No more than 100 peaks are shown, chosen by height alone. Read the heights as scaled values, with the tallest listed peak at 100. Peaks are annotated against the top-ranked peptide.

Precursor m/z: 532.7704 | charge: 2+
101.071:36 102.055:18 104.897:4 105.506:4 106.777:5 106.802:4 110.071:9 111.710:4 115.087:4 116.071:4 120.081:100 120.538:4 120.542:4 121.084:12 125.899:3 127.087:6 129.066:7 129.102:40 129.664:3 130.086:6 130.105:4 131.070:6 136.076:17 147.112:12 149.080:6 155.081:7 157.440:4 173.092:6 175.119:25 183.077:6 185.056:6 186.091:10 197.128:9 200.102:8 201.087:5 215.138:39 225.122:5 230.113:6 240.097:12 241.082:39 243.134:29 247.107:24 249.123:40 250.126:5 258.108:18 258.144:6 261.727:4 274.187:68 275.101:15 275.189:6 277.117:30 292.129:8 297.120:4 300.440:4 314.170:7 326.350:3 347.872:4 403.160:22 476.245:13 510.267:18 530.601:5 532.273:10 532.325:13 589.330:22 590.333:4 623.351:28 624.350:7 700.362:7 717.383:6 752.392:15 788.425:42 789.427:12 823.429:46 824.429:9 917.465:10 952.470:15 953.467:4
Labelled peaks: 175.119 y1+ | 274.187 y2+ | 476.245 y4+ | 589.330 y5+ | 717.383 y6+ | 788.425 y7+ | 917.465 y8+ | 277.117 b2+ | 230.113 y4-NH3++ | 700.362 y6-NH3+ | 249.123 a2+ | 101.071 Imm-Q | 102.055 Imm-E | 120.081 Imm-F | 121.084 Imm-F iso1 | 250.126 a2+ iso1 | 275.189 y2+ iso1 | 590.333 y5+ iso1 | 789.427 y7+ iso1
Call: FEAQLSDVR
Estimated confidence: almost certain, 99%
Theoretical neutral mass: 1063.5298 Da | Share of listed intensity explained: 42% | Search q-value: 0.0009 | Source protein: Keratin, type I cytoskeletal 19 (Krt19, P19001) | Location: 348-356 | Termini: one end was not made by the enzyme | Residues whose order the peaks leave open: S6-D7

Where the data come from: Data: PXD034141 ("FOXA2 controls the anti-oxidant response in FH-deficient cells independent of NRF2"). This sample is of Mus musculus origin. Peptides were generated by digestion with trypsin. The mass spectrometer used was Q Exactive HF, with HCD as the fragmentation method.